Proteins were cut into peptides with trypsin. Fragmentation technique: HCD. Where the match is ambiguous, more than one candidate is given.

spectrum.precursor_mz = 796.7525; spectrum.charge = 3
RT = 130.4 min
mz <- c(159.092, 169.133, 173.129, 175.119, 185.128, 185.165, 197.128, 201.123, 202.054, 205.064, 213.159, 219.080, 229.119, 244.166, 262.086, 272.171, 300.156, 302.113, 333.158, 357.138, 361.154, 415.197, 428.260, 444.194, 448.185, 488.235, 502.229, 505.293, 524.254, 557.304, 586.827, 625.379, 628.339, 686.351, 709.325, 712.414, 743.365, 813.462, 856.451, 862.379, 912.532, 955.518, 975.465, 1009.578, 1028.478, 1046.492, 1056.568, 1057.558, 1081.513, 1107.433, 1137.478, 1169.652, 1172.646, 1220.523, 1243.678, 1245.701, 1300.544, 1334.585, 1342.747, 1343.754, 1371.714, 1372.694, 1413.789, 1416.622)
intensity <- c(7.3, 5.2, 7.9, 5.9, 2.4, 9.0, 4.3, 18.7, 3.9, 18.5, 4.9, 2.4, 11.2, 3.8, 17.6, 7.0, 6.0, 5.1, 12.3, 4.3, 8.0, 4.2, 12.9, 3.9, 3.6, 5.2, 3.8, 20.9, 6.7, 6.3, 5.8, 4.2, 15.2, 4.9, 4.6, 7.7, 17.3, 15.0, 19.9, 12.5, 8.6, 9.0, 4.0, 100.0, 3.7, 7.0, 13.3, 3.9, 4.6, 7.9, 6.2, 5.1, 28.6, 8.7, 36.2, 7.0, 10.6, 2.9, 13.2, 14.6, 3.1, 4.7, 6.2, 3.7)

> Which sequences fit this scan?
M(ox)GGVSLWDLAVAYPVTSHLTVR (confidence 0.99)

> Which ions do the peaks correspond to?
175.119 y1, 625.379 y5, 712.414 y6, 813.462 y7, 912.532 y8, 1009.578 y9, 505.293 y9++, 1172.646 y10, 586.827 y10++, 1243.678 y11, 1342.747 y12, 1413.789 y13, 205.064 b2, 262.086 b3, 361.154 b4, 448.185 b5, 862.379 b8, 975.465 b9, 1046.492 b10, 1028.478 b10-H2O, 333.158 a4, 169.133 int. PV-CO, 173.129 int. SL-CO, 185.128 int. LA, 197.128 int. PV, 201.123 int. SL, 229.119 int. DL, 300.156 int. DLA, 302.113 int. WD, 415.197 int. LWD, 502.229 int. SLWD, 159.092 immonium W, 1343.754 y12 isotope

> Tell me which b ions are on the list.
b2, b3, b4, b5, b8, b9 and b10.

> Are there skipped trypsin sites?
No site was missed.

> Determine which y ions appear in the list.
y1, y5, y6, y7, y8, y9, y10, y11, y12 and y13.

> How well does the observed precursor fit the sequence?
m/z calculated: 796.7509. Resulting error: +2.1 ppm.